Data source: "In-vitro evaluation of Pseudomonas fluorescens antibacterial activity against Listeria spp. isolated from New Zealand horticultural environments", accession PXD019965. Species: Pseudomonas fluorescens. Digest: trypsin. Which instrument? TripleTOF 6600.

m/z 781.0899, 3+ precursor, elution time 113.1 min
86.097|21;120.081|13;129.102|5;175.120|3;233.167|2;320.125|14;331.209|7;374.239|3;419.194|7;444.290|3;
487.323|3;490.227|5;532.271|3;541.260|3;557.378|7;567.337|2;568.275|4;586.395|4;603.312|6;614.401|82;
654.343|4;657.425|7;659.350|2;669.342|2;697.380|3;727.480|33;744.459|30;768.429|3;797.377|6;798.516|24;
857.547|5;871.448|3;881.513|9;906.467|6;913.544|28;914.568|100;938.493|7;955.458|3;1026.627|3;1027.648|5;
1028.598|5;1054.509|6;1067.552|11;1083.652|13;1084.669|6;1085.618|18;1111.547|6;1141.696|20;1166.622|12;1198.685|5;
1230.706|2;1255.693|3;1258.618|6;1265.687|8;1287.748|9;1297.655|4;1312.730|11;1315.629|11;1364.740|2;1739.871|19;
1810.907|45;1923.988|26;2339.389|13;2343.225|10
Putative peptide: FISGYTQGTVGFGLDAIGLLGVR
Posterior probability: 70%
Other candidates: FISGYTQGTVGFGIDAIGLLGVR [25%]
Neutral mass: 2340.248 Da
Explained peaks (top candidate): 175.120 (y1); 331.209 (y3); 444.290 (y4); 557.378 (y5); 614.401 (y6); 727.480 (y7); 798.516 (y8); 913.544 (y9); 1026.627 (y10); 1083.652 (y11); 1230.706 (y12); 1287.748 (y13); 568.275 (b5); 797.377 (b7); 955.458 (b9); 1054.509 (b10); 1111.547 (b11); 1258.618 (b12); 1315.629 (b13); 233.167 (a2); 86.097 (imm. L/I); 120.081 (imm. F)
Looks chimeric with: VKPGDTVAIFGLGGIGLSAVIGAVK (3+, m/z 780.46): 374.239 (y4); 487.323 (y5); 586.395 (y6); 657.425 (y7); 744.459 (y8); 857.547 (y9); 881.513 (b9); 914.568 (y10); 1027.648 (y11); 1084.669 (y12); 1141.696 (y13); 1198.685 (b12); 1312.730 (b14)